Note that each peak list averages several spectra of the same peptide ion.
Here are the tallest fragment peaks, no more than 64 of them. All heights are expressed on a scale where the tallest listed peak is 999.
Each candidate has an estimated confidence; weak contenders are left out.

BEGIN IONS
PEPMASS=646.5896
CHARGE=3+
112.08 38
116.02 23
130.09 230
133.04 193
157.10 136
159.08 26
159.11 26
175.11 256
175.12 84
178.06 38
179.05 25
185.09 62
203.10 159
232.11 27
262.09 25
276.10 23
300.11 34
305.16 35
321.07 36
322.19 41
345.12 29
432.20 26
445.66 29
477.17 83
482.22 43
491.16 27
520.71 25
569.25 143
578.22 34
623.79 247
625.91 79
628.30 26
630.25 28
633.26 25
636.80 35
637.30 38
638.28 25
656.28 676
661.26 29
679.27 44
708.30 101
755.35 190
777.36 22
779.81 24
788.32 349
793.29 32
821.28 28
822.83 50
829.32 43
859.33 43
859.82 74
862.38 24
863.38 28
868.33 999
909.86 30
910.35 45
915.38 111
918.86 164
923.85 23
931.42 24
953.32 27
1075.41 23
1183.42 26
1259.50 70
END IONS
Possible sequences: {"TTC[Carbamidomethyl]C[Carbamidomethyl]RPSC[Carbamidomethyl]C[Carbamidomethyl]VSSC[Carbamidomethyl]FR": "99%"}
Mods: carbamidomethylation on C3, carbamidomethylation on C4, carbamidomethylation on C8, carbamidomethylation on C9 and carbamidomethylation on C13
Formula: C73H120N26O26S5
Intensity explained: 74%
Bond coverage: 13 of 14
Protein match: Keratin-associated protein 4-2 (KRTAP4-2, Q9BYR5)
Residues: 73-87
Organism: Homo sapiens
Order not shown by the fragments: P6-S7
Fragment assignments: 133.04 = immonium C(cam); 175.11 = a2; 175.12 = y1; 185.09 = b2-H2O; 203.10 = b2; 262.09 = internal TC[Carbamidomethyl]; 305.16 = y2-NH3; 321.07 = internal C[Carbamidomethyl]C[Carbamidomethyl]; 322.19 = y2; 345.12 = b3-H2O; 477.17 = internal C[Carbamidomethyl]C[Carbamidomethyl]R; 482.22 = y3; 569.25 = y4; 578.22 = internal TC[Carbamidomethyl]C[Carbamidomethyl]R; 630.25 = y10++; 638.28 = y5-H2O; 656.28 = y5; 661.26 = b5-H2O; 679.27 = b5; 708.30 = y11++; 755.35 = y6; 779.81 = y12-NH3++; 788.32 = y12++; 859.33 = y13-H2O++; 859.82 = y13-NH3++; 868.33 = y13++; 909.86 = y14-H2O++; 910.35 = y14-NH3++; 915.38 = y7; 918.86 = y14++; 1075.41 = y8; 1183.42 = b9; 1259.50 = y10

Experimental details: The origin of the sample is Homo sapiens. Fragmentation method: HCD.